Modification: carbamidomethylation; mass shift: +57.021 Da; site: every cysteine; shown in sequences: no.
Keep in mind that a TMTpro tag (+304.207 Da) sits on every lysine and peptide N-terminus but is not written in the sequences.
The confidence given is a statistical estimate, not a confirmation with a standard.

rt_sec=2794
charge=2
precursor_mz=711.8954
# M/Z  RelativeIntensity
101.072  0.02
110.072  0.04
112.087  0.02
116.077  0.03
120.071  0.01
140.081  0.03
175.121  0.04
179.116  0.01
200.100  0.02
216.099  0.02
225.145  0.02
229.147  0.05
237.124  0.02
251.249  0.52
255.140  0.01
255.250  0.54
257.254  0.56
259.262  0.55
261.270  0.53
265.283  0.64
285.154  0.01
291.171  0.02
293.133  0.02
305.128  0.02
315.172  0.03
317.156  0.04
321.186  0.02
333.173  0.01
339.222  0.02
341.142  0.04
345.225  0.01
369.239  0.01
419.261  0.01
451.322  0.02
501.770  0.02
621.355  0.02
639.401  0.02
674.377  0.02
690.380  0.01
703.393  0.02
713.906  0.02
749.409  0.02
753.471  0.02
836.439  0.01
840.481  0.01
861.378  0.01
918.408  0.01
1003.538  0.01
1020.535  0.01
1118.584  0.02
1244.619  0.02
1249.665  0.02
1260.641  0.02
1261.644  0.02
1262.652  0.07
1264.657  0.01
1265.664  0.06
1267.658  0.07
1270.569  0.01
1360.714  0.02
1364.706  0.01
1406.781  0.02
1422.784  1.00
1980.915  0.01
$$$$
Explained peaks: y1 +R (175.12); y6 (674.38); b3 +TSQ (621.36); b4 +Q (749.41); b5 +S (836.44); b7-H2O (1020.54); precursor-NH3²⁺ (703.39); precursor (1422.78); Imm-Q (101.07); Imm-R-NH3 (112.09)
Hits: {"TSQQSTTLPR": "90%"}
Chemical formula: C53[13C]7H104N16[15N]2O21
Theoretical neutral mass: 1421.7799 Da
Explained intensity: 21%
Protein: Condensin-2 complex subunit H2 (Ncaph2, G3I2W4)
Location: 277-286
Protein's organism: Cricetulus griseus
Order not shown by the fragments: T1-Q3, T6-P9

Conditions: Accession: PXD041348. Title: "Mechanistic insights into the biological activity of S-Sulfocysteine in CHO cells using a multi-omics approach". Taxon: Cricetulus griseus. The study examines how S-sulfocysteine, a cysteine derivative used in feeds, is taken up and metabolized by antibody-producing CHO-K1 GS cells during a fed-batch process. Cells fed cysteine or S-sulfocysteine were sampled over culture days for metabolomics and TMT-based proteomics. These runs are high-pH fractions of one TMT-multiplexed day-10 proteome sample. Sample conditions: run type: fraction series; strain: CHO-K1 GS; material: cells; extract: tryptic peptides, high pH reversed-phase fraction; fraction: fraction 2. Digestion: trypsin. The mass spectrometer was timsTOF Pro.